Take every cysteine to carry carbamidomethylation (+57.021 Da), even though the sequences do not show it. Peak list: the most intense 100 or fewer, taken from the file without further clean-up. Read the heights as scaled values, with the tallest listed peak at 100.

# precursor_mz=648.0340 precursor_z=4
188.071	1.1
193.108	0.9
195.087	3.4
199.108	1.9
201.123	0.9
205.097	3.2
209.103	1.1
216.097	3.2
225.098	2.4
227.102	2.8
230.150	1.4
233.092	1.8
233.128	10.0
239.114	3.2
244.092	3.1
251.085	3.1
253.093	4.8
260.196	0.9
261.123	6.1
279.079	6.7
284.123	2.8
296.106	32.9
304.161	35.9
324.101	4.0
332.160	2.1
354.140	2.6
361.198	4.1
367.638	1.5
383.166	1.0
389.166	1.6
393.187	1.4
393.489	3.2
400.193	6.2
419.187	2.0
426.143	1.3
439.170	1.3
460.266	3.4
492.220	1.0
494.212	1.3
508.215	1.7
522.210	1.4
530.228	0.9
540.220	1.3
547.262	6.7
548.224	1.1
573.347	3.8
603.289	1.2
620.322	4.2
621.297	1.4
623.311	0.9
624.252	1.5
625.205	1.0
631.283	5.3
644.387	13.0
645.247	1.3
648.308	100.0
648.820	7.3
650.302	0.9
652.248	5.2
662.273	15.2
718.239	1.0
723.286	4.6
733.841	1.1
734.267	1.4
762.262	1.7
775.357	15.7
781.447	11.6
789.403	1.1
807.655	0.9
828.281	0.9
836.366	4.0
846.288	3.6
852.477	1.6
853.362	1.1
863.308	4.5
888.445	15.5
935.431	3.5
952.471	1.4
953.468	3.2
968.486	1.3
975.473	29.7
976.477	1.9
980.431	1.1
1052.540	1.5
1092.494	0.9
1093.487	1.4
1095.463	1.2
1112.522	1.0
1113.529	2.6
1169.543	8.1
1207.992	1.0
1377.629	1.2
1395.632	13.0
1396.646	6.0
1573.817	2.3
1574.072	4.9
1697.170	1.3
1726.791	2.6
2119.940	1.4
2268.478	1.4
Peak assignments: 195.087 GH internal, 199.108 TP internal, 201.123 SL internal, 216.097 NE-CO internal, 225.098 HS internal, 227.102 PE internal, 233.128 PY-CO internal, 239.114 HT internal, 244.092 NE internal, 253.093 DH internal, 261.123 PY internal, 284.123 PEG internal, 296.106 a2, 304.161 y2, 324.101 b2, 332.160 PYA internal, 354.140 DHT internal, 419.187 y3, 439.170 WDH internal, 508.215 PEGHS internal, 530.228 y4-H2O, 540.220 WDHT internal, 548.224 y4, 621.297 PEGHSL internal, 625.205 b4, 645.247 y5-NH3, 662.273 y5, 733.841 y13++, 734.267 a5, 762.262 b5, 775.357 y6, 863.308 b6, 888.445 y7, 975.473 y8, 976.477 y8 13C, 1112.522 y9, 1169.543 y10, 1207.992 b20++, 1377.629 y12-H2O, 1395.632 y12, 1396.646 y12 13C, 1726.791 y15
Best hit: CYWDHTPYAPEGHSLINEDER
Match confidence: 0.99
Modifications: only the fixed ones
Calculated mass: 2588.1027 Da
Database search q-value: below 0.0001
Order taken from the database: C1-Y2, W3-D4, P7-Y8, P10-E11

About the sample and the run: Sampled organism(s): Schistosoma mansoni. Sample conditions: material: esophageal fragment; time: adult, 45 days after mouse infection. Peptides were generated by digestion with trypsin.